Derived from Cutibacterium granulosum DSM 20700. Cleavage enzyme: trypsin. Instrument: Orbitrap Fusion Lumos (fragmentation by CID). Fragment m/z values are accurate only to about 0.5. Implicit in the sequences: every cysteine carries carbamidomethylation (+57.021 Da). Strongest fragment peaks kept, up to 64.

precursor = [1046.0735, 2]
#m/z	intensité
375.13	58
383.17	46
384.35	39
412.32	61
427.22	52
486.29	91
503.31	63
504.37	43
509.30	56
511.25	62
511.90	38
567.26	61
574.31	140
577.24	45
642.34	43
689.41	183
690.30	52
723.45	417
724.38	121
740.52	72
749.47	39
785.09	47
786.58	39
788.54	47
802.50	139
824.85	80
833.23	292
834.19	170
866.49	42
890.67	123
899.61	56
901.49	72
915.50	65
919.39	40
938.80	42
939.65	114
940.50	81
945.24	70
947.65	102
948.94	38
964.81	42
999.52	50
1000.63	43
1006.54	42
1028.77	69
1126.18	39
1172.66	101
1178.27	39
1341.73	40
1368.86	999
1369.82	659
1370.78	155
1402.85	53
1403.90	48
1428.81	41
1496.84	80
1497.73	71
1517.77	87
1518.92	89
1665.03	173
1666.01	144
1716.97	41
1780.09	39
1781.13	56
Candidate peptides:
1) LVVDPAQPVQELLDAQLDK, probability 0.99
Modified residues: none; Elemental formula: C93H155N23O31; Theoretical neutral mass: 2090.1259 Da; Precursor mass error: +3.1 ppm; Residues whose order the peaks leave open: L1-V3, P5-A6, P8-V9, Q10-E11, L17-K19
Annotation:
375.13	y(3)
427.22	b(4)
486.29	y(4)-NH3
503.31	y(4)
574.31	y(5)
577.24	b(6)-H2O
689.41	y(6)
690.30	y(6) isotope
723.45	b(7)
724.38	b(7) isotope
802.50	y(7) or b(8)-H2O
833.23	y(15)++
890.67	y(16)++
901.49	b(9)-H2O
915.50	y(8)
1172.66	y(10)
1368.86	y(12)
1369.82	y(12) isotope
1402.85	b(13)
1403.90	b(13) isotope
1496.84	y(13)
1497.73	y(13) isotope
1517.77	b(14)
1518.92	b(14) isotope
1665.03	y(15)
1666.01	y(15) isotope
1716.97	b(16)
1780.09	y(16)